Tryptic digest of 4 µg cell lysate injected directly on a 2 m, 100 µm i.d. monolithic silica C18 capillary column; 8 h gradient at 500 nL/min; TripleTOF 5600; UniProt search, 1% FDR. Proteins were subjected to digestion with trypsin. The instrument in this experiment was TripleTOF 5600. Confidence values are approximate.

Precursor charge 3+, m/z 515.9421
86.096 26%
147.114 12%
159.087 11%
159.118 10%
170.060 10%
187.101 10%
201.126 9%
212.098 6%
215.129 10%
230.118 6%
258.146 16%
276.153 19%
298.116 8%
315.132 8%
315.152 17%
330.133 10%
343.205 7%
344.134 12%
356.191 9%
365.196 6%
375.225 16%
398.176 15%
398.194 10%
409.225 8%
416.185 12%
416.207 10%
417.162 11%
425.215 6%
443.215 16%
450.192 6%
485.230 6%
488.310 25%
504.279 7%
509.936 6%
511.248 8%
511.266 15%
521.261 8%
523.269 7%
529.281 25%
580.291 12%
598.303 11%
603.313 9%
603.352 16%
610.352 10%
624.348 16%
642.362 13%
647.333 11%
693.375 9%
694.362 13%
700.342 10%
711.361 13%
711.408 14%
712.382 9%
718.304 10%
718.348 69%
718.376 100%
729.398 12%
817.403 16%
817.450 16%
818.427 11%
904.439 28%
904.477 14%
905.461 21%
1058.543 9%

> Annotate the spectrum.
147.114 (y1+), 276.153 (y2+), 375.225 (y3+), 488.310 (y4+), 409.225 (y7++), 904.477 (y8+), 416.185 (b3+), 529.281 (b4+), 642.362 (b5+), 729.398 (b6+), 258.146 (y2-H2O+), 700.342 (y6-H2O+), 298.116 (b2-NH3+), 398.176 (b3-H2O+), 511.266 (b4-H2O+), 624.348 (b5-H2O+), 509.936 (prec-H2O+++), 330.133 (int. VDD), 417.162 (int. SVDD), 443.215 (int. VDDL), 86.096 (L/I immonium)

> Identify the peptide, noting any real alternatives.
  WQTLLSVDDLVEK (almost certain)